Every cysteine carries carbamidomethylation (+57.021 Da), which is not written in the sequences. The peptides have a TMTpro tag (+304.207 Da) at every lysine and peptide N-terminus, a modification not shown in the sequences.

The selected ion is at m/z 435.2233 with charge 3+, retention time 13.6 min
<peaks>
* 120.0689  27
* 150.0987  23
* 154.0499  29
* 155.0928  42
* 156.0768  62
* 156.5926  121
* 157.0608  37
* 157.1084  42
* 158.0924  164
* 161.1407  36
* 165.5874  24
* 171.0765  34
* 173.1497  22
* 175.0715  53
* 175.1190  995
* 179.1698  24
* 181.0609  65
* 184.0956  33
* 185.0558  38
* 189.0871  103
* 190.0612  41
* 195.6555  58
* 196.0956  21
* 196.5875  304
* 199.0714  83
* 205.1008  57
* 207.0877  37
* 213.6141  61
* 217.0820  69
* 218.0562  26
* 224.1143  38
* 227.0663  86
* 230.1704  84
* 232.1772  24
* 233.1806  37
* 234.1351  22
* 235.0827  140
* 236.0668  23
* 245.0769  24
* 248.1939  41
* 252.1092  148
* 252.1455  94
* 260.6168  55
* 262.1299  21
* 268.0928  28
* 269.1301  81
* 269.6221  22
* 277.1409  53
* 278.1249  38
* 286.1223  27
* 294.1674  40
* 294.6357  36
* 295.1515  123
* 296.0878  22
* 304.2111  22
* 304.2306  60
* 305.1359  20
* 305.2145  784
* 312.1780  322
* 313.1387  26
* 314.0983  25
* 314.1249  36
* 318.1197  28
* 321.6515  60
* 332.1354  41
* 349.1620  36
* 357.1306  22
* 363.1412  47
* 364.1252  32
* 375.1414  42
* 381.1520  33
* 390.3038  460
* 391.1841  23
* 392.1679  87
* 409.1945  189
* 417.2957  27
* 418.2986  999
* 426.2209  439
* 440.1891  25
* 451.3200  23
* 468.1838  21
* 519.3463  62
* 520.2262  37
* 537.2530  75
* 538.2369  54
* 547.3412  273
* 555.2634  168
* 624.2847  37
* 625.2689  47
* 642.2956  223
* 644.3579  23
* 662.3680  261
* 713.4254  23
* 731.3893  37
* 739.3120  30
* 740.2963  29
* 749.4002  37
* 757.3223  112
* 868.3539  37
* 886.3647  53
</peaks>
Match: LEDSENHR, probability 0.99
Chemical formula: C47[13C]7H87N15[15N]2O20
Monoisotopic mass: 1302.6489 Da
Matched intensity: 75%
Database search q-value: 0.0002
From protein: Rho guanine nucleotide exchange factor 7 (Arhgef7, O55043)
Location: 358-365
Protein's organism: Rattus norvegicus
Order not fixed by the main ion series: none
Fragment annotation: [(175.1190, "y1"), (312.1780, "y2"), (156.5926, "y2(2+)"), (426.2209, "y3"), (213.6141, "y3(2+)"), (555.2634, "y4"), (642.2956, "y5"), (321.6515, "y5(2+)"), (757.3223, "y6"), (886.3647, "y7"), (418.2986, "b1"), (547.3412, "b2"), (662.3680, "b3"), (749.4002, "b4"), (157.1084, "y1-18"), (158.0924, "y1-17"), (294.1674, "y2-18"), (295.1515, "y2-17"), (409.1945, "y3-17"), (205.1008, "y3-17(2+)"), (537.2530, "y4-18"), (538.2369, "y4-17"), (269.1301, "y4-18(2+)"), (269.6221, "y4-17(2+)"), (624.2847, "y5-18"), (625.2689, "y5-17"), (313.1387, "y5-17(2+)"), (739.3120, "y6-18"), (740.2963, "y6-17"), (868.3539, "y7-18"), (644.3579, "b3-18"), (731.3893, "b4-18"), (390.3038, "a1"), (519.3463, "a2"), (189.0871, "internal SE-28"), (199.0714, "internal SE-18"), (217.0820, "internal SE"), (224.1143, "internal NH-28"), (227.0663, "internal ED-18"), (245.0769, "internal ED"), (252.1092, "internal NH"), (363.1412, "internal ENH-18"), (381.1520, "internal ENH"), (468.1838, "internal SENH"), (305.2145, "whole tag")]

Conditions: organism=Rattus norvegicus. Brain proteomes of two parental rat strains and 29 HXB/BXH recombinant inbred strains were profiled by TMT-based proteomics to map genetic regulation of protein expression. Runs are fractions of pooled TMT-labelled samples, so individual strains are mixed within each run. Sample conditions: material: whole brain. The protease used was trypsin. Instrument: Orbitrap Fusion, HCD.